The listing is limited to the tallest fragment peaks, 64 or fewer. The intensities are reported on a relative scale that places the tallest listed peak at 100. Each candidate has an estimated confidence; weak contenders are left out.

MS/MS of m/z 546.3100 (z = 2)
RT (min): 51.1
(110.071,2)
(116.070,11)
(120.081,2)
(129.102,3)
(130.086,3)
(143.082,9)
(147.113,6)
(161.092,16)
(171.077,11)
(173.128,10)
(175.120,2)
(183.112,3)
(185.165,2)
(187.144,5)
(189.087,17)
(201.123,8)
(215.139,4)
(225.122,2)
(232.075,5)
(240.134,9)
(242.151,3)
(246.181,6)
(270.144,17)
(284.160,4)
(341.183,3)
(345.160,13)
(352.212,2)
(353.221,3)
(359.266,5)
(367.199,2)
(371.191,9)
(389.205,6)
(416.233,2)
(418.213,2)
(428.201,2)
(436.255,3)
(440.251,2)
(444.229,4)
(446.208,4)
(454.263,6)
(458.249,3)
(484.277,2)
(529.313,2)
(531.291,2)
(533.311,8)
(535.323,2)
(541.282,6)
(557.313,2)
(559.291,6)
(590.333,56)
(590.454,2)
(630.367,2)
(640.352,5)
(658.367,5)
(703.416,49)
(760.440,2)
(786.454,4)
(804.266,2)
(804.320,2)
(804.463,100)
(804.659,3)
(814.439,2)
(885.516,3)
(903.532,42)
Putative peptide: TSSLLAC[+71.0371]VVK [0.70]
Precursor neutral mass: 1090.605 Da
Marked peaks: {"y1-H2O": 129.102, "y1-NH3": 130.086, "y1": 147.113, "a2": 161.092, "b2-H2O": 171.077, "internal SL-CO": 173.128, "internal SL-H2O": 183.112, "b2": 189.087, "internal SL": 201.123, "y2": 246.181, "internal AC[+71.0371]V": 345.160, "y6^2+": 352.212, "b4-H2O": 371.191, "b4": 389.205, "internal AC[+71.0371]VV": 444.229, "b5-H2O": 484.277, "y5": 590.333, "y6": 703.416, "y8-H2O": 885.516, "y8": 903.532}

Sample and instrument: The sample was sourced from Rattus norvegicus. The study asks whether Arc/Arg3.1 forms oligomers in mammalian brain, using in situ crosslinking, Arc immunoprecipitation and SDS-PAGE. Gel bands matching Arc monomer, dimer or oligomer sizes were excised and analysed by LC-MS/MS to confirm Arc in them. Dentate gyrus tissue after LTP induction in rats was compared with contralateral control tissue by immunoblotting. The proteins underwent trypsin digestion. Instrument: Orbitrap Exploris 480 (fragmentation by HCD).